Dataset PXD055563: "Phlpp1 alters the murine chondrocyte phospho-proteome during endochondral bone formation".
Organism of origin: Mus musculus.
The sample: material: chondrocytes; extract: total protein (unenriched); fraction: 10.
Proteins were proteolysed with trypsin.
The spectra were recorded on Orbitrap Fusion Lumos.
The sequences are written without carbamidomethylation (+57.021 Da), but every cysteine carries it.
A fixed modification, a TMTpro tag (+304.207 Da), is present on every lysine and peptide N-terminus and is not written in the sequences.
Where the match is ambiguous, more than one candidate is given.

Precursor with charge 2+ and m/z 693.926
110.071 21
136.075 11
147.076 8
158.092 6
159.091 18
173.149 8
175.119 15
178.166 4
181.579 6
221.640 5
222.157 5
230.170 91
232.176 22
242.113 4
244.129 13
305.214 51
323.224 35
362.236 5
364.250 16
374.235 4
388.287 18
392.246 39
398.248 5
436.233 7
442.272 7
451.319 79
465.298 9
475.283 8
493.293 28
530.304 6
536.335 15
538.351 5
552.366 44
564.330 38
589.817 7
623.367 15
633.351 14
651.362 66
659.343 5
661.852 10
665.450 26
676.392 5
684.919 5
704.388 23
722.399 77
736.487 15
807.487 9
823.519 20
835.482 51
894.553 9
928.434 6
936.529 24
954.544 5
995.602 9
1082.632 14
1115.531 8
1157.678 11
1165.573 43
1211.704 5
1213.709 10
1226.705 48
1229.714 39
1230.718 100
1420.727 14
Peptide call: STASALTK
ID confidence: 0.99
Mods: only the fixed ones
Chemical formula: C48[13C]14H109N11[15N]4O19
Theoretical neutral mass: 1385.8375 Da
Matched intensity: 51%
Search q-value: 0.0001
Source protein: E3 ubiquitin-protein ligase HUWE1 (Huwe1, Q7TMY8)
Protein positions: 1100-1107
Neutral mass: 1385.837 Da
Order taken from the database: none
Fragment ions:
305.21 → intact tag
364.25 → a1
392.25 → b1
451.32 → y1
465.30 → a2
475.28 → b2-H2O
493.29 → b2
536.34 → a3
552.37 → y2
564.33 → b3
623.37 → a4
633.35 → b4-H2O
651.36 → b4
665.45 → y3
684.92 → precursor-H2O++
704.39 → b5-H2O
722.40 → b5
736.49 → y4
807.49 → a6
823.52 → y5
835.48 → b6
894.55 → y6
936.53 → b7
995.60 → y7